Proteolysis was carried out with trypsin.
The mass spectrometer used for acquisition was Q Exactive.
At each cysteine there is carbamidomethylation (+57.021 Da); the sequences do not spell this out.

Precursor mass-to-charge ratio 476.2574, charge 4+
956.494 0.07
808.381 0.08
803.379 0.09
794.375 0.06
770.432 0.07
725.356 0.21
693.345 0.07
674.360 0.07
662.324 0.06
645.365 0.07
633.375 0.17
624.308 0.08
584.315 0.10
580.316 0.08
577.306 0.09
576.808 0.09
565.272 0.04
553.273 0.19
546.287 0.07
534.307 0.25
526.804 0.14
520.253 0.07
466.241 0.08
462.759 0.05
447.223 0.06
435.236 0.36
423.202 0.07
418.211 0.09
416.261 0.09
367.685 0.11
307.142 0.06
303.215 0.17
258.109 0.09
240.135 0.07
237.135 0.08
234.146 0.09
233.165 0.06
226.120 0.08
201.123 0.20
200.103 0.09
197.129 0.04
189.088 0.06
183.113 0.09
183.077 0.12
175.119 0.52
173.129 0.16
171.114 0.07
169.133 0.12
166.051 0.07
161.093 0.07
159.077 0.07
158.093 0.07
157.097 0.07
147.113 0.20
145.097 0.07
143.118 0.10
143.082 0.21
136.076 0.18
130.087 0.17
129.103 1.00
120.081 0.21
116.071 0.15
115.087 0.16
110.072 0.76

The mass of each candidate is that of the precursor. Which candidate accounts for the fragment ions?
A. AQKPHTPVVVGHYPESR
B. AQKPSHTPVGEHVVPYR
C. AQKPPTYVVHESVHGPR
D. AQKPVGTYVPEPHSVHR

Answer B: AQKPSHTPVGEHVVPYR. b and y ion matches: 3 for A, 8 for B, 2 for C and 2 for D.

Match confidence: almost certain, 99%
Annotated peaks:
175.119: y1 +R
435.236: y3 +PY
534.307: y4 +V
633.375: y5 +V
770.432: y6 +H
956.494: y8 +GE
576.808: y10++ +PV
200.103: b2 +AQ
158.093: y1-NH3
418.211: y3-NH3
183.077: b2-NH3
423.202: internal PSHT
520.253: internal PSHTP
110.072: immonium H
136.076: immonium Y
577.306: y10++ M+1